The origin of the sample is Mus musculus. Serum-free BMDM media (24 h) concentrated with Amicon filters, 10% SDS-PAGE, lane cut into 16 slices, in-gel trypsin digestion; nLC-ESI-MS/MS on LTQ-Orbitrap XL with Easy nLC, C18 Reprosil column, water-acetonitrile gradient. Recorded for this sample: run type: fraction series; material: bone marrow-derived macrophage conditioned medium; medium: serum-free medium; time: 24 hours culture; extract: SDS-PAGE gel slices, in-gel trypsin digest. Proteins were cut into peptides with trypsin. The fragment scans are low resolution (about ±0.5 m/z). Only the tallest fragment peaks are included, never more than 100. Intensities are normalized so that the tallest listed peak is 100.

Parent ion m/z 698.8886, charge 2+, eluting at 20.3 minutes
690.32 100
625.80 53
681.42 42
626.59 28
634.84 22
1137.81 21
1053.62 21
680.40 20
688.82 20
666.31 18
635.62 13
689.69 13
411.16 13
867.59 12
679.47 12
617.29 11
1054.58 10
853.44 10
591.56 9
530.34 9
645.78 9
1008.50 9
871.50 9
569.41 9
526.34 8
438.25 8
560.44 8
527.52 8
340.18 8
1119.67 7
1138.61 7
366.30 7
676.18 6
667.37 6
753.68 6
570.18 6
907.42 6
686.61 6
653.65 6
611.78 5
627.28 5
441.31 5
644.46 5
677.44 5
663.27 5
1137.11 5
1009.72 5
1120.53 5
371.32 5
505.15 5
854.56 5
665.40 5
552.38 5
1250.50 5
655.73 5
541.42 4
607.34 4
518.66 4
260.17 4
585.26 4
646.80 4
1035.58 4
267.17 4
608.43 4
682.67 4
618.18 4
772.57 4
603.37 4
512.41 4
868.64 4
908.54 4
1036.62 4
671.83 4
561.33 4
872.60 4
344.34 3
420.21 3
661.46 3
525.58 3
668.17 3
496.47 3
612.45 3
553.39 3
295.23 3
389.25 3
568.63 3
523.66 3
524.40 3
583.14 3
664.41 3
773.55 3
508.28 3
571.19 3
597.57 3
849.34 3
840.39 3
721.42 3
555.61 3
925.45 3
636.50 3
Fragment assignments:
| m/z | ion |
|---|---|
| 260.17 | y2 +LK |
| 389.25 | y3 +E |
| 526.34 | y4 +H |
| 867.59 | y7 +NKV |
| 1053.62 | y8 +W |
| 591.56 | y9++ +K |
| 344.34 | b4 |
| 530.34 | b5 +W |
| 644.46 | b6 +N |
| 772.57 | b7 +K |
| 871.50 | b8 +V |
| 1008.50 | b9 +H |
| 569.41 | b10++ +E |
| 625.80 | b11++ +L |
| 371.32 | y3-H2O |
| 1035.58 | y8-H2O |
| 512.41 | b5-H2O |
| 853.44 | b8-H2O |
| 1119.67 | b10-H2O |
| 690.32 | p-H2O++ |
| 868.64 | y7 iso1 |
| 872.60 | b8 iso1 |
| 1054.58 | y8 iso1 |
Peptide call: SGAKWNKVHELK
Match confidence: 99%
Elemental formula: C63H101N19O17; Monoisotopic mass: 1395.7623 Da; Explained intensity: 37%; Backbone bonds with an ion: 9 of 11; Precursor neutral mass: 1395.763 Da; Residues whose order the peaks leave open: S1-A3